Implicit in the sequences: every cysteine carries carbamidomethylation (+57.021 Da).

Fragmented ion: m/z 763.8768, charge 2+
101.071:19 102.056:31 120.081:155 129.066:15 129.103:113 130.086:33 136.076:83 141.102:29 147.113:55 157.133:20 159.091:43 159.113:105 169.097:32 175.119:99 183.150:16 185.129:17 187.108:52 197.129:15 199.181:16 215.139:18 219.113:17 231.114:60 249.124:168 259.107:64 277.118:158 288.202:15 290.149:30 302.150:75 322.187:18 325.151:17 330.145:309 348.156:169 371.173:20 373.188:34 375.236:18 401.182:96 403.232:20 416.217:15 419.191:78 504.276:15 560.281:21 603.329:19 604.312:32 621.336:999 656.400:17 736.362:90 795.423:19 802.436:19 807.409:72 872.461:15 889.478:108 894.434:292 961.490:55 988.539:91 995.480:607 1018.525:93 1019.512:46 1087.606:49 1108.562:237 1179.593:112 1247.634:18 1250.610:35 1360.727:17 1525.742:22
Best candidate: EFAALTSADPTTFR, very strong
Modified residues: none
Molecular formula: C68H103N17O23
Calculated monoisotopic mass: 1525.7413 Da
Error: -1.5 ppm
Explained intensity: 72%
Bonds covered: 10 of 13
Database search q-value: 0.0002
Protein: Uncharacterized protein (Tb03.28C22.60, Q57WE0)
Protein positions: 118-131
Marked peaks: 102.056 is a1; 120.081 is Imm-F; 157.133 is int AL-CO; 175.119 is y1; 185.129 is int AL; 197.129 is int LT-H2O; 215.139 is int LT; 219.113 is int FA; 249.124 is a2; 259.107 is b2-H2O; 277.118 is b2; 290.149 is int FAA; 322.187 is y2; 330.145 is b3-H2O; 348.156 is b3; 401.182 is b4-H2O; 403.232 is int FAAL; 419.191 is b4; 603.329 is y5-H2O; 604.312 is y5-NH3; 621.336 is y5; 736.362 is y6; 807.409 is y7; 894.434 is y8; 995.480 is y9; 1108.562 is y10; 1179.593 is y11

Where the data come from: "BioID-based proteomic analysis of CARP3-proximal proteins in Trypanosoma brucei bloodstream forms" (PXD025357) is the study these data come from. Taxon: Trypanosoma brucei. The study asks which proteins lie close to the flagellar tip protein CARP3, which is needed for social motility and tsetse fly salivary gland colonization in Trypanosoma brucei. The sample: material: cells; time: bloodstream form. Protein cleavage by trypsin. Measurements were performed with Q Exactive as the instrument. Peaks come from MaxQuant's processed lists, in which most multiply charged fragments are given as 1+.